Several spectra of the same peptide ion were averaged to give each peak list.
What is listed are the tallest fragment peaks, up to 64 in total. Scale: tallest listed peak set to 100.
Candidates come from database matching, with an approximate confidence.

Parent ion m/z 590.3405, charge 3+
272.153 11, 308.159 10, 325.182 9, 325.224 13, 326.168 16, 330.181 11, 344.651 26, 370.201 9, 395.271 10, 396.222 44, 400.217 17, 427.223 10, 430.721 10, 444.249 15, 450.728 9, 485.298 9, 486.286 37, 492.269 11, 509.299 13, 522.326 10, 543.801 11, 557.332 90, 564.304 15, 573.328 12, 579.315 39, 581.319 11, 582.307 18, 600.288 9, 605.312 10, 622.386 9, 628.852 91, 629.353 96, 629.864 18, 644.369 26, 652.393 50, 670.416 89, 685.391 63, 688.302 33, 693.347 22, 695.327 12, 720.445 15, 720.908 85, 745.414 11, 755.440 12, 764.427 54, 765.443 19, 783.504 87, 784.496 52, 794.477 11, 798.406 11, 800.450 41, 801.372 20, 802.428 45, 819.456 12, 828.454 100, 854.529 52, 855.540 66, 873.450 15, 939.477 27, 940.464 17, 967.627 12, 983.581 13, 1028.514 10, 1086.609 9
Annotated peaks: {"y16^2+": 828.45, "y11^2+ 13C": 629.35, "y11^2+": 628.85, "y13^2+": 720.91, "y12^2+": 685.39, "y14^2+": 764.43, "y10^2+": 579.32, "y8^2+": 486.29, "y11^2+ 13C2": 629.86, "b5": 400.22, "y6-NH3": 720.45, "y16-H2O^2+": 819.46, "y9^2+": 543.80, "int. SAL": 272.15, "y9": 1086.61}
Top hit: LGASALVADFSPLRPVR
Estimated confidence: 0.99
Lower-ranked matches: none close
Modified residues: none | Chemical formula: C80H133N23O22 | Intensity explained: 36%

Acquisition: Species sampled: Zea mays. The experiment used CID for fragmentation.